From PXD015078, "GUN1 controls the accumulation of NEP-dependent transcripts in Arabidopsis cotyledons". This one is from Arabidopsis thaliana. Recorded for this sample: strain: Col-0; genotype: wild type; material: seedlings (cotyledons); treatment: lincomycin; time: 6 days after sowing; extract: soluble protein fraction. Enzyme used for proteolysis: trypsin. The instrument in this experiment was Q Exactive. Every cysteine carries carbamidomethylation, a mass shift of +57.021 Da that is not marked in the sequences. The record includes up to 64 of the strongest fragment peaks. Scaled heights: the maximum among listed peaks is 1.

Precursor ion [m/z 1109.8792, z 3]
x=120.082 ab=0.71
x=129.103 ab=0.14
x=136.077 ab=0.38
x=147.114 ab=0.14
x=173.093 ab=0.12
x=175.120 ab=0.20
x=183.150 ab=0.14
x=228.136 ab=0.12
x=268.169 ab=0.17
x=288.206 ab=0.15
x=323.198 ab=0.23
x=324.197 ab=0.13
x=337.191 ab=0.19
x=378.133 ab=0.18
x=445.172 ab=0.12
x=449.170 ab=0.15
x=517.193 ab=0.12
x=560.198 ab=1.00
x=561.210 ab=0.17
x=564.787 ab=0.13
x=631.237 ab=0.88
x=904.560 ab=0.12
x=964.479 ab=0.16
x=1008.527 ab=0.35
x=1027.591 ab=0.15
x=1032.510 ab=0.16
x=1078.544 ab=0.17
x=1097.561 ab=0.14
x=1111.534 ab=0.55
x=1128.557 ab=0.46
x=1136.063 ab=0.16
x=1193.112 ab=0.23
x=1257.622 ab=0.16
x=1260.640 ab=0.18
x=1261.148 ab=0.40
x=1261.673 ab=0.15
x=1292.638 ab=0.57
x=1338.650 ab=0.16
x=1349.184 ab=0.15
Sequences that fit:
#1 (pyro)-QAFDDAIAELDSLNEESYKDSTLIM(ox)QLLR [0.90]
Modified residues: cyclisation to pyroglutamate on the N-terminus and oxidation on M25
Formula: C144H227N35O53S
Intensity explained: 55%
Measured neutral mass: 3326.616 Da
Stretches of unproven order: Q1-D4, A8-L10, S12-L27
Peak annotations: 120.08 = imm F, 136.08 = imm Y, 175.12 = y1, 228.14 = int(LN), 288.21 = y2, 378.13 = int(FDD), 445.17 = b4, 449.17 = int(AFDD), 560.20 = b5, 631.24 = b6, 1078.54 = y18(2+), 1136.06 = y19(2+), 1260.64 = y22-CH4SO(2+), 1261.15 = y22-CH4SO(2+)+i, 1292.64 = y22(2+), 1349.18 = y23(2+)